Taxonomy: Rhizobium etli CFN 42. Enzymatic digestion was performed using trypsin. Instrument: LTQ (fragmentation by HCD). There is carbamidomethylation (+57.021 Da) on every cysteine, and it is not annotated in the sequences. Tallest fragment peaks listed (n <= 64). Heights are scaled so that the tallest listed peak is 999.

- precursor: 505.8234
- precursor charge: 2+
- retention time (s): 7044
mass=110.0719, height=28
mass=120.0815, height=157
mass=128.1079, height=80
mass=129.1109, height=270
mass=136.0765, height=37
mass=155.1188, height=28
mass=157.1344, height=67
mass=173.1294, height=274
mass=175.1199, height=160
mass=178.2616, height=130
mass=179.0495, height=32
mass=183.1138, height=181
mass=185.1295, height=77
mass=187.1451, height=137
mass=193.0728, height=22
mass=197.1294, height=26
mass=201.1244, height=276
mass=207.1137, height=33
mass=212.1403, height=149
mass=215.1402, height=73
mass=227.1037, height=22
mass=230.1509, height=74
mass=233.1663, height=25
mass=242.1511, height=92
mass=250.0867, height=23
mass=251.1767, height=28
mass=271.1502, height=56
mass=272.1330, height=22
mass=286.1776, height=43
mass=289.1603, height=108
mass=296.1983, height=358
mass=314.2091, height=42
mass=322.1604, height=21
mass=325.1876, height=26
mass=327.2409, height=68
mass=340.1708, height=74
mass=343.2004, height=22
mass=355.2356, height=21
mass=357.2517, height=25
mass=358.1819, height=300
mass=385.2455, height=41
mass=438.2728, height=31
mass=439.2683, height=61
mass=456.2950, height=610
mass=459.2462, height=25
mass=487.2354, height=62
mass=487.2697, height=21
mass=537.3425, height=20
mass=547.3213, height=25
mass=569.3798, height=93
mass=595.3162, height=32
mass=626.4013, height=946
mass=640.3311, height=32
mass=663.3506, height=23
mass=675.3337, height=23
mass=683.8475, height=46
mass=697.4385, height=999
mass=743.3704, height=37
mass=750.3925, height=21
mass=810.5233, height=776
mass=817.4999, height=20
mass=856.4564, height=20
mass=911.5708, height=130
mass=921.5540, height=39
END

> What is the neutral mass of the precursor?
1009.632 Da, where the mass equals 2 times (m/z − 1.00728).

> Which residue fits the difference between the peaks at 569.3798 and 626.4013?
Taking the difference yields 57.0215, in agreement with glycine (G), residue mass 57.0215.

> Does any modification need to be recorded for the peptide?
No modifications to list.

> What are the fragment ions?
| m/z | ion |
|---|---|
| 697.4385 | y7 |
| 626.4013 | y6 |
| 810.5233 | y8 |
| 456.2950 | y4 |
| 296.1983 | b3-H2O |
| 201.1244 | b2 |
| 173.1294 | a2 |
| 183.1138 | b2-H2O |
| 175.1199 | y1 |
| 187.1451 | internal TL-CO |
| 911.5708 | y9 |
| 569.3798 | y5 |
| 242.1511 | internal LAG |
| 185.1295 | internal LA |
| 215.1402 | internal TL |
| 157.1344 | internal LA-CO |
| 439.2683 | y4-NH3 |
| 286.1776 | internal TLA |
| 314.2091 | b3 |
| 385.2455 | b4 |
| 197.1294 | internal TL-H2O |
| 357.2517 | a4 |
| 343.2004 | internal TLAG |
| 355.2356 | internal LAGL |
| 537.3425 | b6-H2O |

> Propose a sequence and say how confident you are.
* VTLAGLPIAR (prob. 99%)

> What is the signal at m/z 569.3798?
Ion y5 is the peak at m/z 569.3798: the last 5 residues (LPIAR), charge 1+.

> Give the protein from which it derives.
Hypothetical conserved protein (RHE_CH03815, Q2K3M3), residues 34 to 43.